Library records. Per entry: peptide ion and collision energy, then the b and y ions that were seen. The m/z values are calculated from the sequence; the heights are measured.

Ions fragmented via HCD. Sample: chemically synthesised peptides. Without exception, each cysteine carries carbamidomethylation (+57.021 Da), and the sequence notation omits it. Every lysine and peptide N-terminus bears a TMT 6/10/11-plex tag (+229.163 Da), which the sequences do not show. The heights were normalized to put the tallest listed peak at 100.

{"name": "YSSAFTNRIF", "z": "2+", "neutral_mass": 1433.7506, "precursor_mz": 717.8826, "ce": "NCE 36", "mz": [166.0863, 279.1703, 393.2336, 435.2714, 480.2656, 567.2976, 578.8011, 635.3431, 638.3347, 650.3621, 785.4031, 797.4304, 868.4676, 886.4508, 955.4996, 1000.4937, 1042.5316], "rel_int": [8.0, 6.0, 30.0, 6.0, 18.0, 20.0, 100.0, 17.0, 71.0, 7.0, 72.0, 12.0, 20.0, 32.0, 22.0, 22.0, 59.0], "annotation": ["y1", "y2", "b1", "y3", "b2", "b3", "b8^2", "b9^2", "b4", "y5", "b5", "y6", "y7", "b6", "y8", "b7", "y9"]}

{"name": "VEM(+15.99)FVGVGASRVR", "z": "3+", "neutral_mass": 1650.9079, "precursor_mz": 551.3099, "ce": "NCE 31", "mz": [175.1190, 274.1874, 323.1932, 329.2386, 372.7274, 401.2381, 430.2885, 450.7723, 458.2812, 517.3205, 524.3065, 588.3576, 597.8242, 605.3166, 645.3791, 662.3455, 689.8712, 739.4053, 744.4475, 752.3850, 801.4689, 851.4534, 900.5374, 908.4749], "rel_int": [100.0, 9.2, 20.7, 32.2, 25.3, 41.4, 27.6, 14.9, 52.9, 14.9, 97.7, 13.8, 9.2, 78.2, 91.9, 20.7, 20.7, 14.9, 20.7, 77.0, 66.7, 10.3, 10.3, 25.3], "annotation": ["y1", "y2", "y6^2", "b1", "y7^2", "y8^2", "y3", "y9^2", "b2", "y4", "y10^2", "y5", "y11^2", "b3", "y6", "y12^2", "b11^2", "b12^2", "y7", "b4", "y8", "b5", "y9", "b6"]}

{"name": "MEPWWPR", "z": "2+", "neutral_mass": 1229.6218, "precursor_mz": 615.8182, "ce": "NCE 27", "mz": [175.1190, 272.1717, 361.2107, 458.2510, 490.2533, 587.3060, 741.3831, 773.3854, 870.4257, 959.4647], "rel_int": [20.0, 27.0, 21.0, 6.0, 100.0, 10.0, 92.0, 37.0, 18.0, 51.0], "annotation": ["y1", "y2", "b1", "y3", "b2", "b3", "y5", "b4", "y6", "b5"]}

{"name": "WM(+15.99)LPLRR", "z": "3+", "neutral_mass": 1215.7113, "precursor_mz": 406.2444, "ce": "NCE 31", "mz": [166.1137, 175.1190, 222.6557, 271.1821, 327.7241, 331.2201, 401.2418, 416.2495, 444.3041, 521.8071, 541.3569, 563.2849, 654.4410, 676.3690, 886.5058], "rel_int": [3.2, 100.0, 1.6, 54.8, 12.9, 6.5, 40.3, 48.4, 11.3, 8.1, 59.7, 61.3, 4.8, 14.5, 1.6], "annotation": ["y2^2", "y1", "y3^2", "y4^2", "y5^2", "y2", "y6^2", "b1", "y3", "b6^2", "y4", "b2", "y5", "b3", "b5"]}